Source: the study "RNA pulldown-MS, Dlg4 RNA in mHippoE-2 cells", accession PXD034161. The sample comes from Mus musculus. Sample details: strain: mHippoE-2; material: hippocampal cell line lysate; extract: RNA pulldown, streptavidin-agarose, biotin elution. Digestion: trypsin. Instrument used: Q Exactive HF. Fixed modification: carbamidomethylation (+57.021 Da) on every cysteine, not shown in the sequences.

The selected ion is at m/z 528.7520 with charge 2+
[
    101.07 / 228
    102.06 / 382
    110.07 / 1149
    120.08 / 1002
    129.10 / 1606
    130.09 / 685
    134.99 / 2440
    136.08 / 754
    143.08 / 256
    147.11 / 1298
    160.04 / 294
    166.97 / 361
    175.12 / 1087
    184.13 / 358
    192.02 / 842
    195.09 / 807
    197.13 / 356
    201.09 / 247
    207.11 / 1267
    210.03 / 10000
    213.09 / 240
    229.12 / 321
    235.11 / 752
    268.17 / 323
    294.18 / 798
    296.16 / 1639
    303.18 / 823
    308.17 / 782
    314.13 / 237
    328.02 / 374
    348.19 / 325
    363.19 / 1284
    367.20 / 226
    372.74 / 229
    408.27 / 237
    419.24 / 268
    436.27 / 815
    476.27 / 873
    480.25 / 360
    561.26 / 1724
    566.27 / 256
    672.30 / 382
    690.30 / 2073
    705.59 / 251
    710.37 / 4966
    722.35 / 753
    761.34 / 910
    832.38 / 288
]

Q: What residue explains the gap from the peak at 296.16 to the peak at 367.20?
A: The interval measures 71.04 and matches alanine (A), residue mass 71.04.

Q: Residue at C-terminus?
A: It is arginine (R).

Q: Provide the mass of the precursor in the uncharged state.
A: 1055.489 Da, the result of (m/z minus 1.00728) times 2.

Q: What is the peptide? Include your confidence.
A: [-17.0265]-QLAAEEEQR
ID confidence: 99%

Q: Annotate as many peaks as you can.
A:
175.12,y1
303.18,y2
561.26,y4
690.30,y5
761.34,y6
832.38,y7
296.16,b3
367.20,b4
672.30,y5-18
207.11,b2-18
197.13,a2
268.17,a3
101.07,immonium Q
102.06,immonium E

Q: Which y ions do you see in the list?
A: y1, y2, y4, y5, y6 and y7.

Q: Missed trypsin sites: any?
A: Missed cleavages: none.

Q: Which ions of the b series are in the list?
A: b3 and b4.